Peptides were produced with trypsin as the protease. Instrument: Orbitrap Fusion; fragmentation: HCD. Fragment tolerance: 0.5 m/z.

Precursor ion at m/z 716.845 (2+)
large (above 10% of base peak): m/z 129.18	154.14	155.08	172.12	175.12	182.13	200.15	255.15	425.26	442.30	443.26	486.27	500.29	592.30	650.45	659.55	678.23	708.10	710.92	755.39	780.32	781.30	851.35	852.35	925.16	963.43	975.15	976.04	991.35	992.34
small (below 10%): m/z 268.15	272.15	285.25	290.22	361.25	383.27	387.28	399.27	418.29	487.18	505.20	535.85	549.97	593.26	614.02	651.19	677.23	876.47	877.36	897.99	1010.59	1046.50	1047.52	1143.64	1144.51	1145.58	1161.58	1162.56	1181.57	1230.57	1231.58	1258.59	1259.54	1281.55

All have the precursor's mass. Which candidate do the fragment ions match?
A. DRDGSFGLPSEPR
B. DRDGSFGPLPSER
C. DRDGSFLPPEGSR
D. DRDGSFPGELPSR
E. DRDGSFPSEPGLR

Best fit: E
Counting the matched b and y ions gives 9 for A, 9 for B, 9 for C, 9 for D and 12 for E.

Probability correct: 99%
Fragment matches:
659.55: y12++
442.30: y4+
175.12: y1+
991.35: b9+
755.39: y7+
992.34: b9+ M+1
708.10: p-H2O++
963.43: a9+
425.26: y4-NH3+
443.26: y4+ M+1
255.15: b2-NH3+
678.23: b6+
486.27: y9-H2O++
1046.50: y10+
1161.58: y11+
387.28: b3+
1047.52: y10+ M+1
272.15: b2+
1258.59: b12+
1230.57: a12+
1145.58: b11+
1143.64: y11-H2O+